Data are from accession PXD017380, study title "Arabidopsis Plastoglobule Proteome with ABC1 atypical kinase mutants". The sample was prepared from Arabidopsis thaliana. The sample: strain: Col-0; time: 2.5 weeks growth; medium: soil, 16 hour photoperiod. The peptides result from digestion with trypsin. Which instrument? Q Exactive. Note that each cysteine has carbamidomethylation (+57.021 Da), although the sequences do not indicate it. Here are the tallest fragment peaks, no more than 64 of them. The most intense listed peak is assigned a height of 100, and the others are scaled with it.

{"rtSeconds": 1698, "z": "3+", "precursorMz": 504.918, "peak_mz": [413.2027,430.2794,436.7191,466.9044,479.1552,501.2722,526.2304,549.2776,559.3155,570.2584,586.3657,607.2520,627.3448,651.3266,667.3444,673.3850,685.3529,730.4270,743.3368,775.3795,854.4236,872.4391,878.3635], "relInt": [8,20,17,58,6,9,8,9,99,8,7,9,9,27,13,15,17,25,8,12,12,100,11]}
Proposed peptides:
1) NPWDKPTDPDSIK	90%
Modified residues: none | Monoisotopic mass: 1511.7256 Da | Intensity explained: 67% | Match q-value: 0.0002 | Source protein: NAD(P)H-quinone oxidoreductase subunit L, chloroplastic (ndhL, Q9CAC5) | Organism: Arabidopsis thaliana
Fragment assignments: 413.20: int. PDSI, 436.72: y8++, 466.90: y12+++, 549.28: y10-H2O++, 559.32: y5, 651.33: y11++, 775.38: y7, 854.42: y8-H2O, 872.44: y8